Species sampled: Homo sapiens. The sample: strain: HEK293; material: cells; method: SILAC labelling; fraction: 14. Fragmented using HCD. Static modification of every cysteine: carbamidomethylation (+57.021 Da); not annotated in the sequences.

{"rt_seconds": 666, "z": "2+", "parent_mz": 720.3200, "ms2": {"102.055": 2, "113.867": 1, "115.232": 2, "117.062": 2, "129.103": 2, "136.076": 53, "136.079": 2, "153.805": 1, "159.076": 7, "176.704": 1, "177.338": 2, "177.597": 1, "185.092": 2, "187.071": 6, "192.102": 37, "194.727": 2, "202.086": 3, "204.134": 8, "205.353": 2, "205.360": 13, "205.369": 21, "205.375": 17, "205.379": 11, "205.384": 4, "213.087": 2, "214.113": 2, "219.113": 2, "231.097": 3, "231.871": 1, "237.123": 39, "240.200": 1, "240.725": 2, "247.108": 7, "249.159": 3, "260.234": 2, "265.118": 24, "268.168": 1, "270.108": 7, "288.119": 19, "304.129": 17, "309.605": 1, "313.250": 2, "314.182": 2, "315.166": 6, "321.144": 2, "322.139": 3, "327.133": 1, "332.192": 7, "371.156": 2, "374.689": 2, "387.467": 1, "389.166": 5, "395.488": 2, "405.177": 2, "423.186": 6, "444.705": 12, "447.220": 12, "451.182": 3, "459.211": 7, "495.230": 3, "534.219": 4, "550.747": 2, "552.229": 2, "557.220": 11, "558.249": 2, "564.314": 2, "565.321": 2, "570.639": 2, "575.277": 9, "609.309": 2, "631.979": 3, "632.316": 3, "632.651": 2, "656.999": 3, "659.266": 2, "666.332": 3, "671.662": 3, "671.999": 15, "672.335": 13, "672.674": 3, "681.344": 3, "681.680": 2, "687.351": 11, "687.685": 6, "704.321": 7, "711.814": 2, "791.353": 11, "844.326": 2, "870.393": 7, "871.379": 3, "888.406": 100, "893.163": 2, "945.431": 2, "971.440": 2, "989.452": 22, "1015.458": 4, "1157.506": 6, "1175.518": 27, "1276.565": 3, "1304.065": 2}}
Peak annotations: 102.055 imm E, 129.103 y1-H2O, 136.076 imm Y, 159.076 int(TG), 185.092 int(PS), 187.071 int(GE), 204.134 y2, 213.087 int(ET-H2O), 231.097 int(ET), 237.123 a2, 247.108 b2-H2O, 265.118 b2, 270.108 int(TGE-H2O), 288.119 int(TGE), 304.129 b3-H2O, 314.182 y3-H2O, 315.166 y3-NH3, 322.139 b3, 332.192 y3, 389.166 int(TGET), 423.186 a4, 444.705 y8²⁺, 447.220 y4, 451.182 b4, 495.230 y9²⁺, 534.219 b5-H2O, 550.747 y10-H2O²⁺, 552.229 b5, 557.220 int(PSEQD), 558.249 y5-NH3, 575.277 y5, 704.321 y6, 791.353 y7, 870.393 y8-H2O, 871.379 y8-NH3, 888.406 y8, 971.440 y9-H2O, 989.452 y9, 1157.506 y11-H2O, 1175.518 y11, 1276.565 y12
Proposed peptide: YTGETPSEQDQGK (0.99)
Modified residues: none; Molecular formula: C59H90N16O26; Calculated monoisotopic mass: 1438.6212 Da; Precursor error: +2.9 ppm; Explained intensity: 65%; Backbone bonds with an ion: 11 of 12; Order not fixed by the main ion series: G12-K13